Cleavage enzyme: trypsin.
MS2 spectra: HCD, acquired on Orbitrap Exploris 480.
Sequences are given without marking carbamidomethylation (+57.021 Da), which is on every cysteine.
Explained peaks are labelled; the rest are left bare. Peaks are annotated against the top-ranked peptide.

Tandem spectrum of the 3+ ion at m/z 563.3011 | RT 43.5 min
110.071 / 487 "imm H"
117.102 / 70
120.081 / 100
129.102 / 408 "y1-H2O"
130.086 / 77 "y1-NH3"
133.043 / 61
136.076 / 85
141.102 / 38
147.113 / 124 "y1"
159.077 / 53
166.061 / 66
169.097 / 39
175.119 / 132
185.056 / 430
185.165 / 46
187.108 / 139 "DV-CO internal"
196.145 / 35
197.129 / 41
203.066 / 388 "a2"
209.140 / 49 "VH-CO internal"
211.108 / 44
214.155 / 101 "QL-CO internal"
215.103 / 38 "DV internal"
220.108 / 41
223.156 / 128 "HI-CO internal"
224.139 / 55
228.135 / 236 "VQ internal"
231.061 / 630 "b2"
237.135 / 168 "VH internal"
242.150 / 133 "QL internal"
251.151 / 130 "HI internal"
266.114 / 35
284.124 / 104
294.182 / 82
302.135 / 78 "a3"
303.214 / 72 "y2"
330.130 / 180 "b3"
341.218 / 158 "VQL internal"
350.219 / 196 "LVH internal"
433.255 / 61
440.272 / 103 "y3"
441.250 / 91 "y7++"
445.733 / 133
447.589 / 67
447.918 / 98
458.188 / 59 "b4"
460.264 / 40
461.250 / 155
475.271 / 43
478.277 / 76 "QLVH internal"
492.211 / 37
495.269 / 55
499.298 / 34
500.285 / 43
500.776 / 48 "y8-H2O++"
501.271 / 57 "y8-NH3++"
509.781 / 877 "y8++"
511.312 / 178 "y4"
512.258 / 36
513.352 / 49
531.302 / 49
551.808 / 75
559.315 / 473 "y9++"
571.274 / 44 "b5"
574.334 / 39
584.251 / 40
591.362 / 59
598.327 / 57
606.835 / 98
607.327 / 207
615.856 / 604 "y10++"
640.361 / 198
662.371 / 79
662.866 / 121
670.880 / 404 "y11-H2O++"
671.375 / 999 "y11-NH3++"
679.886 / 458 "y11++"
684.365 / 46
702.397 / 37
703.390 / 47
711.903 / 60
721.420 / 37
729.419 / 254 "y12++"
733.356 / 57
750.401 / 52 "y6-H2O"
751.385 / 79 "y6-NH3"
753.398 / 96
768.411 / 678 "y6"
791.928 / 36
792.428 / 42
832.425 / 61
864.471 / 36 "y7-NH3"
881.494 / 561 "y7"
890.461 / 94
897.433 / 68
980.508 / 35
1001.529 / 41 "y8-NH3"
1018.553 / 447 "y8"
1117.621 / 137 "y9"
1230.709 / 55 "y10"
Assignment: DDVQLVHIQEAHRK
How sure: confident, 99%
Competing matches: n/a
Modifications: none | Monoisotopic mass: 1686.8802 Da | Share of listed intensity explained: 72% | Bonds covered: 11 of 13 | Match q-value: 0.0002 | Measured neutral mass: 1686.881 Da | Order not shown by the fragments: Q9-E10
Probable second peptide in the scan: KEM(+15.99)SQIVFK [z=2] - y2 294.18, b4 492.21, y6 721.42, b6 733.36, b7 832.43